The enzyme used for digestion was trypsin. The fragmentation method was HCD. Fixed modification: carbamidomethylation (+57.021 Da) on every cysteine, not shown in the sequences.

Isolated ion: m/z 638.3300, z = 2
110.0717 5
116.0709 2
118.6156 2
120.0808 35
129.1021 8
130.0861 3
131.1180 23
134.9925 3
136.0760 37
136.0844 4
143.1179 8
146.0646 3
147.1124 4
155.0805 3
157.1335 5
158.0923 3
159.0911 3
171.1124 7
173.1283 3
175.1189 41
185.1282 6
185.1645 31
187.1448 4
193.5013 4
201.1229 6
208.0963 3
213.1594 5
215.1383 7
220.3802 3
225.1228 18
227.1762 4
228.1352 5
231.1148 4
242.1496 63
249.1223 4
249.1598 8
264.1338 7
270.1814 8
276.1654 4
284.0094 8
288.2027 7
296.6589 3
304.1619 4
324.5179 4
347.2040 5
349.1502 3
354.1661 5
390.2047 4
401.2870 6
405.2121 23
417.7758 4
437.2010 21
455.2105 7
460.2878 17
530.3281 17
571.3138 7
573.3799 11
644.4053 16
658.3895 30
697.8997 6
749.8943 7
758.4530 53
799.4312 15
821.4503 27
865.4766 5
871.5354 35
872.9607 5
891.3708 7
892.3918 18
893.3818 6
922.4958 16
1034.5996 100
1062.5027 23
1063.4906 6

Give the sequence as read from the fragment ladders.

The uncharged mass of the precursor at m/z 638.3300 (2+) is 1274.645 Da.

y ladder as read from the C-terminus, with water plus a proton (19.018) as the base:
y1 175.1189: +156.1011 = R
y2 288.2027: +113.0838 = L/I
y3 401.2870: +113.0843 = L/I
y4 530.3281: +129.0411 = E
y5 658.3895: +128.0614 = Q
y6 821.4503: +163.0608 = Y
y7 922.4958: +101.0455 = T
What remains between the final y ion and the whole peptide (MH+)? 353.16 = an unresolved gap

b fragments, read from the N-terminus, starting with one proton (1.007):
b? 354.1661: +353.1588 = an unresolved gap
b? 455.2105: +101.0444 = T

Partial sequence: (353.1588 Da)TYQELLR. L is written for L/I.

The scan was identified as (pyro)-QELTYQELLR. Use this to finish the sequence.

Gap 353.1588 -> (pyro)-QEL (353.159)
Total: 1274.651 Da calculated, 1274.645 Da from the precursor.

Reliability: 95%
Fragment annotation: {"y1+ +R": 175.1189, "y2+ +L": 288.2027, "y3+ +L": 401.2870, "y4+ +E": 530.3281, "y5+ +Q": 658.3895, "y6+ +Y": 821.4503, "y7+ +T": 922.4958, "b3+ +(pyro)-QEL": 354.1661, "b4+ +T": 455.2105, "y1-NH3+": 158.0923, "b4-H2O+": 437.2010, "immonium Y": 136.0760}